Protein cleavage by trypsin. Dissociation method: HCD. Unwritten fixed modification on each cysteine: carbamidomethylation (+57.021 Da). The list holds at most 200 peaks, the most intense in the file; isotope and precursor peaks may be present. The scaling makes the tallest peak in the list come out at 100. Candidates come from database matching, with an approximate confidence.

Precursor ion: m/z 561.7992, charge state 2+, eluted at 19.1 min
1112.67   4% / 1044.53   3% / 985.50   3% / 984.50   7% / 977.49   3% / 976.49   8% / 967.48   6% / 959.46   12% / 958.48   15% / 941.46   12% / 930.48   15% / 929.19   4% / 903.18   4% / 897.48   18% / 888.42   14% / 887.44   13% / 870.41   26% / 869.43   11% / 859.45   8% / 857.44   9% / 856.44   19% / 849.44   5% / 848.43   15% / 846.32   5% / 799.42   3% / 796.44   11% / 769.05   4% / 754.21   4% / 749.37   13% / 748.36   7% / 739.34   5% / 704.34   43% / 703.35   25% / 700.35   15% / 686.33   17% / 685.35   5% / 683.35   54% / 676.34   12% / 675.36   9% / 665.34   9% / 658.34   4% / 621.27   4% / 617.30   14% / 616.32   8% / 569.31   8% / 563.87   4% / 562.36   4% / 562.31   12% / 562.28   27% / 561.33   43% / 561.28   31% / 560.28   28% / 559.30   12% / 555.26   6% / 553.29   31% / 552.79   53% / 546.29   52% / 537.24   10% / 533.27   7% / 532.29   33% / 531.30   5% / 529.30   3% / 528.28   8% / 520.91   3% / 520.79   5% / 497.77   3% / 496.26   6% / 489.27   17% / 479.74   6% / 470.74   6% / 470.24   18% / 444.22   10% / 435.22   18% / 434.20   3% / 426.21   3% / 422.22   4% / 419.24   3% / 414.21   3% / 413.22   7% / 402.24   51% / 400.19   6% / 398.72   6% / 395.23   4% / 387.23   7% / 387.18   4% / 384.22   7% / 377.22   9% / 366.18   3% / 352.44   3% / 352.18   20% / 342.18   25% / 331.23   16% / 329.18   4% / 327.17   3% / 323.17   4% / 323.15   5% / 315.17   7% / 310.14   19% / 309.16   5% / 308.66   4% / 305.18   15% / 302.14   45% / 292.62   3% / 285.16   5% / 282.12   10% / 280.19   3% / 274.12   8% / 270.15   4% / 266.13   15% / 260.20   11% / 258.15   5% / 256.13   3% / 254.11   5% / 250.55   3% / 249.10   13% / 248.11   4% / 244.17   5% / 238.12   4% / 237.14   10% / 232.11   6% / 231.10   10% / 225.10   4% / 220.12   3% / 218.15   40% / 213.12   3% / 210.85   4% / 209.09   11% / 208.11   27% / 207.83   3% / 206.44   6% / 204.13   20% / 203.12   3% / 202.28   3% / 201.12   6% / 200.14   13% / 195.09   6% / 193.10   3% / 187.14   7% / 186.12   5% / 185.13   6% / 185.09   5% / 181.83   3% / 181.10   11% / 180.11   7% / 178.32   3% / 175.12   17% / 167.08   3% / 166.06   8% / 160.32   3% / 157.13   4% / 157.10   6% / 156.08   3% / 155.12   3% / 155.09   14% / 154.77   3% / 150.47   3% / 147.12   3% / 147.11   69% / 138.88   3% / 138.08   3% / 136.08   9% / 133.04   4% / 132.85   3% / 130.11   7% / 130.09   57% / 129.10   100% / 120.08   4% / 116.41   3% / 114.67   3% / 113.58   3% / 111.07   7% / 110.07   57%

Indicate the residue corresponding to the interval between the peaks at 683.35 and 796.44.
The gap is 113.09, which matches leucine or isoleucine (L/I), residue mass 113.08.

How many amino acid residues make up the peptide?
11 residues in total.

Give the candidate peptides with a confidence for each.
1. QPTLHGSPSAK, 99%

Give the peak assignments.
110.07 (imm H); 111.07 (imm H isotope); 129.10 (y1-H2O+); 130.09 (y1-NH3+); 130.11 (y1-H2O+ isotope); 147.11 (y1+); 157.10 (int(SP-CO)); 167.08 (int(SP-H2O)); 185.09 (int(SP)); 195.09 (int(HG)); 200.14 (y2-H2O+); 201.12 (y2-NH3+); 208.11 (b2-H2O+); 209.09 (b2-NH3+); 218.15 (y2+); 238.12 (int(PSA-H2O)); 256.13 (int(PSA)); 282.12 (int(HGS)); 305.18 (y3+); 308.66 (b6-H2O++); 309.16 (b3-H2O+); 310.14 (b3-NH3+); 327.17 (b3+); 342.18 (y7++); 352.18 (b7-H2O++); 384.22 (y4-H2O+); 398.72 (y8++); 402.24 (y4+); 444.22 (b9-H2O++); 479.74 (b10-H2O++); 489.27 (y5+); 497.77 (y10++); 528.28 (y6-H2O+); 546.29 (y6+); 552.79 (precursor-H2O++); 553.29 (precursor-NH3++); 559.30 (b5-H2O+); 616.32 (b6-H2O+); 617.30 (b6-NH3+); 665.34 (y7-H2O+); 683.35 (y7+); 703.35 (b7-H2O+); 704.34 (b7-NH3+); 796.44 (y8+); 887.44 (b9-H2O+); 888.42 (b9-NH3+); 897.48 (y9+); 958.48 (b10-H2O+); 959.46 (b10-NH3+); 976.49 (b10+)

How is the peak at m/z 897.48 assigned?
That's y9+ at m/z 897.48, in other words the last 9 residues (TLHGSPSAK), charge 1+.

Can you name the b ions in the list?
b3 and b10.

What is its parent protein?
Protein piccolo (PCLO, Q9Y6V0), residues 709 to 719.

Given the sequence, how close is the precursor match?
Calculation gives m/z 561.7987, hence an error of +0.8 ppm.